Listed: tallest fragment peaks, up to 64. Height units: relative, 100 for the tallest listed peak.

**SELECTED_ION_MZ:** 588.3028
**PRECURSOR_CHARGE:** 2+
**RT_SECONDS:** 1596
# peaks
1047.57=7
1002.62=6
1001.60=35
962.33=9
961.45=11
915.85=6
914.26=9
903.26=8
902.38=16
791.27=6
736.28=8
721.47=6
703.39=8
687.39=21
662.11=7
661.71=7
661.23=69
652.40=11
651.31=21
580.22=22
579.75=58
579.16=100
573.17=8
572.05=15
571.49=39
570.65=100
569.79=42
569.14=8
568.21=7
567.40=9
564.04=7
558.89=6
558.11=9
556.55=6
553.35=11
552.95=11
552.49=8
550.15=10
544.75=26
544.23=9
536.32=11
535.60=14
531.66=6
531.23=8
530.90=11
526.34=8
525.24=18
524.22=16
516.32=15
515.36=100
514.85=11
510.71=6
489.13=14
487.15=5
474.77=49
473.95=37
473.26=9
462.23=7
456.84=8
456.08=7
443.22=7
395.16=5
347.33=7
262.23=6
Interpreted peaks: {"y4": 515.36, "y6": 687.39, "y9^2+": 544.75, "b4": 489.13, "b6": 661.23, "b8": 902.38, "b9": 1001.60, "p-18^2+": 579.16, "y4 isotope": 516.32, "b8 isotope": 903.26, "b9 isotope": 1002.62}
Assignment: SNMRGDQLVR, 0.99
Calculated mass: 1174.5877 Da
Precursor error: +2.9 ppm
Bonds covered: 5 of 9
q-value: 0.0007
Observed mass: 1174.591 Da

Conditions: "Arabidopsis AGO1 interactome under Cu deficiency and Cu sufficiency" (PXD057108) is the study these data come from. This one is from Arabidopsis thaliana. Digestion of the proteins employed trypsin. Fragmentation by CID; spectra measured on Orbitrap Fusion. Fragments were measured at unit resolution, so match them within 0.5 m/z.